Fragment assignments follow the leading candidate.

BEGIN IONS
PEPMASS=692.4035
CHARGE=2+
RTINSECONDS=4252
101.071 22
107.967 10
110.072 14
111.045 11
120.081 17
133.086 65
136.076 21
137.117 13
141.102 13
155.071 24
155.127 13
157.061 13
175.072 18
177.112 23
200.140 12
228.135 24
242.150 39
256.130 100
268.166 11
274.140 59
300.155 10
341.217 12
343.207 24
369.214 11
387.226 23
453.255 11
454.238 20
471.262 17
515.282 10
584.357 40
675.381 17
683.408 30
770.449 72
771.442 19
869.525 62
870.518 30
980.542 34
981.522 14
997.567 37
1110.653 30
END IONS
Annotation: {"155.127": "y(1)", "343.207": "y(3)", "471.262": "y(4)", "584.357": "y(5)", "683.408": "y(6)", "770.449": "y(7)", "869.525": "y(8)", "997.567": "y(9)", "1110.653": "y(10)", "175.072": "b(2)", "274.140": "b(3)", "387.226": "b(4)", "515.282": "b(5)", "137.117": "y(1)-18", "453.255": "y(4)-18", "454.238": "y(4)-17", "980.542": "y(9)-17", "157.061": "b(2)-18", "256.130": "b(3)-18", "369.214": "b(4)-18", "200.140": "QV-28 internal", "228.135": "QV internal", "242.150": "LQ internal", "341.217": "VLQ internal", "101.071": "immonium Q"}
Sequences that fit:
1. SSVLQVSVLQSTK[Label:13C(6)15N(2)]	0.99
PTMs: a heavy SILAC label on K13 | Monoisotopic mass: 1382.7860 Da | Intensity explained: 71% | Bond coverage: 10 of 12 | From protein: 2',5'-phosphodiesterase 12 (PDE12, Q6L8Q7) | Species: Homo sapiens | Neutral mass: 1382.792 Da | Stretches of unproven order: S11-T12

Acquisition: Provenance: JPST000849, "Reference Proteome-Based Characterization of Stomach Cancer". The sample originates from Homo sapiens. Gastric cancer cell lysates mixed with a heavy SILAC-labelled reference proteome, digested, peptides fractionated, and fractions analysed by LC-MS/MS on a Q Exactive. Recorded for this sample: strain: SNU-1; material: cells; health: stomach cancer; fraction: fraction 7. Proteolysis was carried out with trypsin. Peptides were fragmented with HCD and the spectra were recorded on Q Exactive.